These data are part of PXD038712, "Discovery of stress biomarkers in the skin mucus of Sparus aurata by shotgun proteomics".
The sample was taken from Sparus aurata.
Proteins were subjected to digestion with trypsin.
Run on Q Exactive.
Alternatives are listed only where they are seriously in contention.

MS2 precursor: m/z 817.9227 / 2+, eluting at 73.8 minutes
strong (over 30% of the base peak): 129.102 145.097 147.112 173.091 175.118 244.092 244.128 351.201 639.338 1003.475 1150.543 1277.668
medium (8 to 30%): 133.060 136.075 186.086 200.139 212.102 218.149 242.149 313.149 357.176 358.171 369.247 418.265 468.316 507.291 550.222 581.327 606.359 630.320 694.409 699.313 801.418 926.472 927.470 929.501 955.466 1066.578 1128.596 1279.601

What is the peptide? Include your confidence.
TAANPNSADVLYTVAK
Confidence: 99%

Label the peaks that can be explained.
129.102 [y1-H2O] | 136.075 [immonium Y] | 145.097 [a2] | 147.112 [y1] | 173.091 [b2] | 200.139 [y2-H2O] | 218.149 [y2] | 244.128 [b3] | 358.171 [b4] | 418.265 [y4] | 581.327 [y5] | 639.338 [y12++] | 694.409 [y6] | 1066.578 [y10] | 1277.668 [y12]

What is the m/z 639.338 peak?
Ion y12++ is the peak at m/z 639.338: the last 12 residues (PNSADVLYTVAK), charge 2+.

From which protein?
KASH domain-containing protein (A0A671VM03), residues 129 to 144; it is shared, with other genes numbering 1.